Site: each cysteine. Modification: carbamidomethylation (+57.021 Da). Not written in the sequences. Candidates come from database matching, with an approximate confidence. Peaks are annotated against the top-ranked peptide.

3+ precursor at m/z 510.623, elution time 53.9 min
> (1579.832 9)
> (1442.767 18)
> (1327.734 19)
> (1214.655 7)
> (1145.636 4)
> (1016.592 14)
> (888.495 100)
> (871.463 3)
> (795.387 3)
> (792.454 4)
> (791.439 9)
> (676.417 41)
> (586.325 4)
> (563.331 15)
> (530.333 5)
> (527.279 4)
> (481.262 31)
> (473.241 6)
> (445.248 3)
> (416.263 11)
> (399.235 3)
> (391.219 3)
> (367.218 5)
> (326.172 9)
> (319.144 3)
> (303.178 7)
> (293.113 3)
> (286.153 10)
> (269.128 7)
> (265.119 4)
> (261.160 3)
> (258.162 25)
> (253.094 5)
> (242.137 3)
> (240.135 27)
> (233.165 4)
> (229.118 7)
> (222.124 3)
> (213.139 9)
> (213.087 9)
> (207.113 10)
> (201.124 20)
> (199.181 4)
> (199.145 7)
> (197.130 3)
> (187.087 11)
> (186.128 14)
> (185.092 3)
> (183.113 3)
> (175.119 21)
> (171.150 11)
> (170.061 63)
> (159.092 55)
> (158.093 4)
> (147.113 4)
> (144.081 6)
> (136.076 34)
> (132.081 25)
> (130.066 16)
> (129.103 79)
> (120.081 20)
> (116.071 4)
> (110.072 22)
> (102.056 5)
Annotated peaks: immonium E = 102.056, immonium F = 120.081, y1-NH3 = 158.093, immonium W = 159.092, y1 = 175.119, a2 = 258.162, b2 = 286.153, y2 = 303.178, int(PDL) = 326.172, b3-H2O = 367.218, y3-NH3 = 399.235, y3 = 416.263, int(PDLF) = 473.241, y4 = 563.331, int(PDLFI) = 586.325, y5 = 676.417, y6 = 791.439, y7-NH3 = 871.463, y7 = 888.495, y8 = 1016.592, y9 = 1145.636
Assignment: WVVEKPDLFIQR (confidence 99%)
Modifications: none
Monoisotopic mass: 1528.8402 Da
Bond coverage: 10 of 11
Observed mass: 1528.847 Da
Order not shown by the fragments: W1-V2
Likely also present: AYEVHDLGIGRDADELLR/4 at m/z 511.27, with y4 = 530.333, y11 = 1214.655, y12 = 1327.734, y13 = 1442.767, y14 = 1579.832

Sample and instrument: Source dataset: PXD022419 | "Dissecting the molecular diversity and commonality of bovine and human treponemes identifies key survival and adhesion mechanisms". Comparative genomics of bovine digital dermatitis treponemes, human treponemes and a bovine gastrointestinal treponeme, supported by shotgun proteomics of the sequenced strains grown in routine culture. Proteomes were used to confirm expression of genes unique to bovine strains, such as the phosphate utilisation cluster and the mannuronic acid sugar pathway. Sample details: material: cell pellet. Digest: trypsin. Acquisition was done on Q Exactive.